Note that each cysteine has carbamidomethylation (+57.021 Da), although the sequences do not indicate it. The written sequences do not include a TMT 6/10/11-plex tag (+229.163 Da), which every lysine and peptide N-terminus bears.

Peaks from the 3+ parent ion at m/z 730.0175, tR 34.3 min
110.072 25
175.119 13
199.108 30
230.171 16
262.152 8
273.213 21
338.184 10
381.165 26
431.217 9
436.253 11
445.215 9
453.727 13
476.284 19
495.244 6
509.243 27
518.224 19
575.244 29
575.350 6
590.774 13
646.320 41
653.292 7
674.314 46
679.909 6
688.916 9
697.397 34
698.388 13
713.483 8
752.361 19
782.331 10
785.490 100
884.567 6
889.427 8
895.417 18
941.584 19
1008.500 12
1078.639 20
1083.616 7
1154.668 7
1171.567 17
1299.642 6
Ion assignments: {"110.072": "immonium H", "175.119": "y1", "230.171": "tag ion", "338.184": "y2", "445.215": "b6^2", "509.243": "b7^2", "590.774": "b8^2", "653.292": "y5", "752.361": "b5", "782.331": "y6", "889.427": "b6", "895.417": "y7", "1008.500": "y8", "1171.567": "y9", "1299.642": "y10"}
Candidate peptides:
* CGFTGHQYLLEEGEYR (very strong)
Modified residues: only the fixed ones
Elemental formula: C94[13C]4H143N24[15N]O30S
Backbone bonds with an ion: 9 of 15
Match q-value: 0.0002
From protein: Crystallin beta-gamma domain containing 1 (Crybg1, D3ZD79)
Residues: 1638-1653
Neutral mass: 2187.031 Da
Stretches of unproven order: C1-G5, E12-E14

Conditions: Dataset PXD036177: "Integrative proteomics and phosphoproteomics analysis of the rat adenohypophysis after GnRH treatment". This sample is of Rattus norvegicus origin. Experimental condition: material: adenohypophysis; multiplexed conditions: negative control and GnRH (gonadorelin) treated. Digestion of the proteins employed trypsin. These are HCD spectra acquired on Q Exactive HF.